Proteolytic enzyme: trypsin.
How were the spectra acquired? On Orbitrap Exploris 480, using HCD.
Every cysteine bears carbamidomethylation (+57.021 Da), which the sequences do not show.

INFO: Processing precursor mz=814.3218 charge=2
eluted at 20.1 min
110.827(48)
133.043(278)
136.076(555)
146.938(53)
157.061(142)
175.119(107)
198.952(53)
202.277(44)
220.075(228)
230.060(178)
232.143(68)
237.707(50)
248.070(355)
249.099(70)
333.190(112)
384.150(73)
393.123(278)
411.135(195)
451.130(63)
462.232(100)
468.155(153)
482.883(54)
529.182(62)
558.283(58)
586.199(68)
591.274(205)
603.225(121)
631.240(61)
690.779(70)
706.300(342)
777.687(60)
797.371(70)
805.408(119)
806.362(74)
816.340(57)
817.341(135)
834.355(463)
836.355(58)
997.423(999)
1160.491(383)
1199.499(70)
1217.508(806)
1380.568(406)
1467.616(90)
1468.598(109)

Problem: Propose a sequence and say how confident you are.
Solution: CSYGYYQDEETGR
Chance of being right: 0.99
Other candidates: none

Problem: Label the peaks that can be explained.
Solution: 997.423 is y8, 1217.508 is y10, 136.076 is imm. Y, 834.355 is y7, 1380.568 is y11, 1160.491 is y9, 248.070 is b2, 706.300 is y6, 393.123 is b3-H2O, 133.043 is a1, 220.075 is a2, 591.274 is y5, 411.135 is b3, 230.060 is b2-H2O, 468.155 is b4, 817.341 is y7-NH3, 333.190 is y3, 175.119 is y1, 462.232 is y4, 1467.616 is y12, 1199.499 is y10-H2O, 232.143 is y2, 816.340 is y7-H2O

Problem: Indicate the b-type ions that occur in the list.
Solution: b2, b3 and b4.